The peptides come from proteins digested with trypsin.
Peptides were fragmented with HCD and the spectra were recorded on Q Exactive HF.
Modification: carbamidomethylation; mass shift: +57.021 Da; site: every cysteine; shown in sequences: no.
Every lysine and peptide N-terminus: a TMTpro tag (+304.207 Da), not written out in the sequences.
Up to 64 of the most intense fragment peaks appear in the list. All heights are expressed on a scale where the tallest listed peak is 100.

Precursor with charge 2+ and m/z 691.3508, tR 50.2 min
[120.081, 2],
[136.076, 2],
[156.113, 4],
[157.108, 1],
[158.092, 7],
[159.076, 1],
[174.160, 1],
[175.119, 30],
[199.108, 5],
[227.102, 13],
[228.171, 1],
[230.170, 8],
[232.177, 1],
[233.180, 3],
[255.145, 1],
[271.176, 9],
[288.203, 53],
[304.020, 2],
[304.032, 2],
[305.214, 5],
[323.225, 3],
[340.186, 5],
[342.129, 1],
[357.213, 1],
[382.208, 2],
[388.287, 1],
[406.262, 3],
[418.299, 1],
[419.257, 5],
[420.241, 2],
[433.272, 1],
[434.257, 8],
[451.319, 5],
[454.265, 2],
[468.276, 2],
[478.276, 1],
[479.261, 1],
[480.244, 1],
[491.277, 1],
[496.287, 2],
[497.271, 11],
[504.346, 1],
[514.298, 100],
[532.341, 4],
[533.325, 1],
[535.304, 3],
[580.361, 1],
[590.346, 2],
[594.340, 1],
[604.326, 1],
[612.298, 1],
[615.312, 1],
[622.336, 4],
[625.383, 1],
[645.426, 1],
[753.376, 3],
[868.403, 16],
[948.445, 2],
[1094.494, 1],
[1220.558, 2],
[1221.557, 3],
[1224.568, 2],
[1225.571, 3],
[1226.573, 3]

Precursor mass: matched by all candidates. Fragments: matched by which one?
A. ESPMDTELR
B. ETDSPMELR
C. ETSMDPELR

The answer is C. Matched b and y ions stand at 5 for A, 6 for B and 10 for C.

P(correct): 0.99
Ion assignments: [(514.298, "y4"), (288.203, "y2"), (175.119, "y1"), (868.403, "b5"), (227.102, "int(PE)"), (497.271, "y4-NH3"), (271.176, "y2-NH3"), (434.257, "b1"), (158.092, "y1-NH3"), (305.214, "cleaved tag"), (199.108, "int(PE-CO)"), (340.186, "int(PEL)"), (622.336, "b3"), (753.376, "b4"), (535.304, "b2"), (406.262, "a1"), (496.287, "y4-H2O"), (948.445, "y8"), (604.326, "b3-H2O"), (157.108, "y1-H2O"), (612.298, "y5-NH3"), (342.129, "int(DPE)"), (1094.494, "b7"), (594.340, "a3")]